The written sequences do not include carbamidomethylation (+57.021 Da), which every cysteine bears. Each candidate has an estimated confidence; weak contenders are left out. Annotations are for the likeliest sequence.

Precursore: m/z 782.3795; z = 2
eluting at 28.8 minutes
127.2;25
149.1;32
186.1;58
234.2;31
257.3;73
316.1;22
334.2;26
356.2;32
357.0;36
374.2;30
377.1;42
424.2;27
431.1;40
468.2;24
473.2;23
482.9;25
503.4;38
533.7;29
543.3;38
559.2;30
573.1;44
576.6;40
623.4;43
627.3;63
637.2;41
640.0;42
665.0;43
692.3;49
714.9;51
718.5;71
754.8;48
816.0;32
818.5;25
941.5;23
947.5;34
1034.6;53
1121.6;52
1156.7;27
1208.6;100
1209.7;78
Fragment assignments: 374.2 [y4], 473.2 [y5], 818.5 [y8], 947.5 [y9], 1034.6 [y10], 1121.6 [y11], 1208.6 [y12], 718.5 [y14++], 257.3 [b3], 356.2 [b4], 1209.7 [y12 iso1]
Top candidate: AGQVSSSEEESVGVAK
ID confidence: 99%
PTMs: none
Monoisotopic mass: 1562.7424 Da
Error: +1.3 ppm
Matched intensity: 35%
Bond coverage: 9 of 15
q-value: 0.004
Specificity: one end was not made by the enzyme

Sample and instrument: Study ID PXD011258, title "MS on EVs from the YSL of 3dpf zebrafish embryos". Sample: Danio rerio. Sample details: material: extracellular vesicles. Proteins were cut into peptides with trypsin. Mass spectrometer: LTQ Orbitrap. Fragmentation method: HCD. MS2 resolution: low (0.5 m/z tolerance).